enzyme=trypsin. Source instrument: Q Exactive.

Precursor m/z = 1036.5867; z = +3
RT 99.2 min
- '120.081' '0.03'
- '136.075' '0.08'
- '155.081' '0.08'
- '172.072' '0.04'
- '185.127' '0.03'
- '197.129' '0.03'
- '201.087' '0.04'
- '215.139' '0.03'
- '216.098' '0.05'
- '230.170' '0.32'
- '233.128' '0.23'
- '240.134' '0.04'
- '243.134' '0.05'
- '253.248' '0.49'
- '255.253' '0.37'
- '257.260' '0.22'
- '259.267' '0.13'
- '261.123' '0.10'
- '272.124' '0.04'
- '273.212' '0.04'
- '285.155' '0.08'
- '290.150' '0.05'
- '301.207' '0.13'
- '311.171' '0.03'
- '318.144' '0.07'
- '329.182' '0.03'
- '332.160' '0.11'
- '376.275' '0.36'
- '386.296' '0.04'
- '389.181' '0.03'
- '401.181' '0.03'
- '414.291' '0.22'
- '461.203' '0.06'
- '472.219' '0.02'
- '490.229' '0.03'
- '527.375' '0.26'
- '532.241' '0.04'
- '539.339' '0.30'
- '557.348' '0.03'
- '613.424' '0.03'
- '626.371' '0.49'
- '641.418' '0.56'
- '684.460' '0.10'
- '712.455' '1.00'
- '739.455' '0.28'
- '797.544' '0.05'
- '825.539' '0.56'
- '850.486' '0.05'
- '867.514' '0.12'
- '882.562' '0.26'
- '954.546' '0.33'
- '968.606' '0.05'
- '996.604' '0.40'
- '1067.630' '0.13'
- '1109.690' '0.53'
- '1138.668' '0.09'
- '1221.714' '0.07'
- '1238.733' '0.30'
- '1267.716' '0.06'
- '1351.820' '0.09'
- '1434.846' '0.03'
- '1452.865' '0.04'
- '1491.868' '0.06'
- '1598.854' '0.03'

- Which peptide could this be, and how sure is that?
  (tmt)-ALLNAIGNLELTGPYAEALSQLSYK(tmt) - 0.99

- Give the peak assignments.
  136.075 = immonium Y, 155.081 = int. GP, 172.072 = int. GN, 185.127 = int. AI, 197.129 = int. LT-H2O, 201.087 = int. AE, 215.139 = int. LT, 216.098 = int. SQ, 230.170 = tag ion, 233.128 = int. PY-CO, 243.134 = int. LE, 261.123 = int. PY, 272.124 = int. AEA, 273.212 = a1, 285.155 = int. IGN, 301.207 = b1, 311.171 = int. LSQ-H2O, 318.144 = int. GPY, 329.182 = int. LSQ, 332.160 = int. PYA, 376.275 = y1, 386.296 = a2, 389.181 = int. GPYA, 414.291 = b2, 461.203 = int. PYAE, 527.375 = b3, 532.241 = int. PYAEA, 539.339 = y2, 613.424 = a4, 626.371 = y3, 641.418 = b4, 684.460 = a5, 712.455 = b5, 739.455 = y4, 797.544 = a6, 825.539 = b6, 850.486 = y5-NH3, 867.514 = y5, 882.562 = b7, 954.546 = y6, 968.606 = a8, 996.604 = b8, 1067.630 = y7, 1109.690 = b9, 1138.668 = y8, 1221.714 = b10-NH3, 1238.733 = b10, 1267.716 = y9, 1351.820 = b11, 1434.846 = b12-H2O, 1452.865 = b12, 1491.868 = b13-H2O, 1598.854 = y12

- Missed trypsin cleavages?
  No.

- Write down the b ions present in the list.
  b1, b2, b3, b4, b5, b6, b7, b8, b9, b10, b11 and b12.

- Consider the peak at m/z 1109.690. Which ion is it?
  The peak at m/z 1109.690 is the ion b9, which here means the first 9 residues (ALLNAIGNL), charge 1+.

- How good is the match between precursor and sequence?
  Theoretical m/z 1036.5846; mass error +2.0 ppm.